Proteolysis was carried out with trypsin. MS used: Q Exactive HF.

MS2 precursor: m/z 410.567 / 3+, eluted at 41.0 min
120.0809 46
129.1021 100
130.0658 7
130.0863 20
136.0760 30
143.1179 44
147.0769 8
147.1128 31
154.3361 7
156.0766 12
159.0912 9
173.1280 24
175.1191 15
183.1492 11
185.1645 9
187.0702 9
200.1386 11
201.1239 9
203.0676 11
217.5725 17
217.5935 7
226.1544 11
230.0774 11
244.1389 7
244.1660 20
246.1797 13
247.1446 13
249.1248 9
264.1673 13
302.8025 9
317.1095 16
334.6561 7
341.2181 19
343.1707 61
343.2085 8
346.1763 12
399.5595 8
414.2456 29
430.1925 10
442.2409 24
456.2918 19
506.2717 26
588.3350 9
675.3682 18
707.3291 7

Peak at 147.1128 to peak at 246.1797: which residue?
Taking the difference yields 99.0669, in agreement with valine (V), residue mass 99.0684.

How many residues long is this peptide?
11 amino acid residues.

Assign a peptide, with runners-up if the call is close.
ADRVISDNLVK
Posterior probability: 99%

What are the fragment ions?
147.1128 [y1 +K], 246.1797 [y2 +V], 588.3350 [y5 +DNL], 675.3682 [y6 +S], 187.0702 [b2 +AD], 343.1707 [b3 +R], 442.2409 [b4 +V], 129.1021 [y1-H2O], 130.0863 [y1-NH3], 414.2456 [a4], 317.1095 [int SDN], 430.1925 [int ISDN], 456.2918 [int RVIS]

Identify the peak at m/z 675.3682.
The peak at m/z 675.3682 comes from y6, that is, the last 6 residues (SDNLVK), charge 1+.

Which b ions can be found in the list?
b2, b3 and b4.